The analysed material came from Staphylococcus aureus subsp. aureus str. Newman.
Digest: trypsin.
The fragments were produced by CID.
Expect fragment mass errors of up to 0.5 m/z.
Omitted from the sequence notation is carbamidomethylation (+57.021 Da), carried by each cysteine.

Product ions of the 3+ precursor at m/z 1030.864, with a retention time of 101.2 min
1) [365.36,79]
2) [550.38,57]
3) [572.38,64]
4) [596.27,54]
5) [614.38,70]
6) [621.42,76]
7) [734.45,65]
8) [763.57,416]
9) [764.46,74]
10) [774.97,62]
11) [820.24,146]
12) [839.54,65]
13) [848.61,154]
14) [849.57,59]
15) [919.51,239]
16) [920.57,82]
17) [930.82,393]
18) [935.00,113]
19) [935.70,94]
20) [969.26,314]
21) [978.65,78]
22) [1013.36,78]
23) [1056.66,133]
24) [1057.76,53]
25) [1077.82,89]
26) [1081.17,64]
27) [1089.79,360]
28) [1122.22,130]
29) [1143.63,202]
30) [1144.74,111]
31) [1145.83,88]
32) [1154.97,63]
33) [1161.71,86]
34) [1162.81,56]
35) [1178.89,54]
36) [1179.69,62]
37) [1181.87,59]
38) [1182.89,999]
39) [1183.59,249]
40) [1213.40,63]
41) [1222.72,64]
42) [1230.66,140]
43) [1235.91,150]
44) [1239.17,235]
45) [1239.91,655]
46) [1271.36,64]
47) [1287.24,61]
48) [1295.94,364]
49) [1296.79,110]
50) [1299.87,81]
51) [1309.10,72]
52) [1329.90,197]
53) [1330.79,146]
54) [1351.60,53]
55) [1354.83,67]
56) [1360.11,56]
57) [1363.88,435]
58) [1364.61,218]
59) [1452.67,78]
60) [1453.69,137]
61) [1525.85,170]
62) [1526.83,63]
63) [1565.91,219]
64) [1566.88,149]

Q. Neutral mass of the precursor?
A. 3089.570 Da, calculated as (m/z − 1.00728) × 3.

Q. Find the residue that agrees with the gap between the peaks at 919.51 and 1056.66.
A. The observed gap, 137.15, agrees with the residue mass of histidine (H), 137.06.

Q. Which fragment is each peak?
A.
- y3 +PLK[Label:13C(6)15N(2)], 365.36
- y5 +GQ, 550.38
- y6 +A, 621.42
- y7 +I, 734.45
- y8 +N, 848.61
- y9 +A, 919.51
- y10 +H, 1056.66
- y11 +S, 1143.63
- y11++, 572.38
- y12 +W, 1329.90
- y14 +PV, 1525.85
- y14++, 763.57
- y15++ +L, 820.24
- y17++ +TE, 935.00
- y20++ +HGD, 1089.79
- y22++ +GE, 1182.89
- y23++ +I, 1239.17
- y24++ +I, 1295.94
- y25++ +Q, 1360.11
- y26+++ +A, 930.82
- y27+++ +D, 969.26
- b6, 614.38
- b12, 1222.72
- b14 +TE, 1452.67
- b15 +L, 1565.91
- b21++, 1122.22
- b23++ +NI, 1235.91
- b24++ +A, 1271.36
- b25++ +G, 1299.87
- b26++ +Q, 1363.88
- b6-H2O, 596.27
- b20-H2O++, 1077.82
- b26-H2O++, 1354.83
- y8 iso1, 849.57
- y9 iso1, 920.57
- y10 iso1, 1057.76
- y11 iso1, 1144.74
- y12 iso1, 1330.79
- y14 iso1, 1526.83
- b15 iso1, 1566.88

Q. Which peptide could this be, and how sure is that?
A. SVDAQIIGEHGDTELPVWSHANIAGQPLK[Label:13C(6)15N(2)] [0.99]